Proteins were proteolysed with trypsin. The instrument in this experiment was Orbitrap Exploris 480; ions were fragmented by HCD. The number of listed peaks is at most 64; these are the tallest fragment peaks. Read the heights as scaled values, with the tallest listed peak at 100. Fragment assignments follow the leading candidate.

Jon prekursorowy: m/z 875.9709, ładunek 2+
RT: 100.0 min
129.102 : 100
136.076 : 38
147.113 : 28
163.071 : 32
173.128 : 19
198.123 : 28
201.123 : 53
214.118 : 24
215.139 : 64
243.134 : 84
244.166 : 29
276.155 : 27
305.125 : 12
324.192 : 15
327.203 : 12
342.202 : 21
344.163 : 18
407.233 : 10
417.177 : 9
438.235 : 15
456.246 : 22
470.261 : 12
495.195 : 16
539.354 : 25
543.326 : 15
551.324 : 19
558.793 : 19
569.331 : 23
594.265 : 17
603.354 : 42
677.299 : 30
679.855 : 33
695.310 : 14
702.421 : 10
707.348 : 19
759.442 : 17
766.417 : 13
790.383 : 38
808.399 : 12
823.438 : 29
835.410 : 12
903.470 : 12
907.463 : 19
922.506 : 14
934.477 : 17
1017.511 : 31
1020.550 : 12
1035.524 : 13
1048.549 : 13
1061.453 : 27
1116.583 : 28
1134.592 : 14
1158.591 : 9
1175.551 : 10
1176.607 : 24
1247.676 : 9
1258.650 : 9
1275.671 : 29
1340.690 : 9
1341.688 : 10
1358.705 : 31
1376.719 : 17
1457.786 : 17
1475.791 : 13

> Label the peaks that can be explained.
163.071	y2
215.139	a2
243.134	b2
276.155	y3
324.192	b3-H2O
327.203	int(LVN)
342.202	b3
438.235	b4-H2O
456.246	b4
495.195	int(DNHQ)
551.324	b5-H2O
569.331	b5
679.855	b12-H2O^2
823.438	y8-NH3
1020.550	a9
1048.549	b9
1158.591	b10-H2O
1176.607	b10
1247.676	a11
1258.650	b11-NH3
1275.671	b11
1358.705	b12-H2O
1376.719	b12
1457.786	b13-H2O
1475.791	b13

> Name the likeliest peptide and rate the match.
1) ELVNLIDNHQVTVISG | 0.99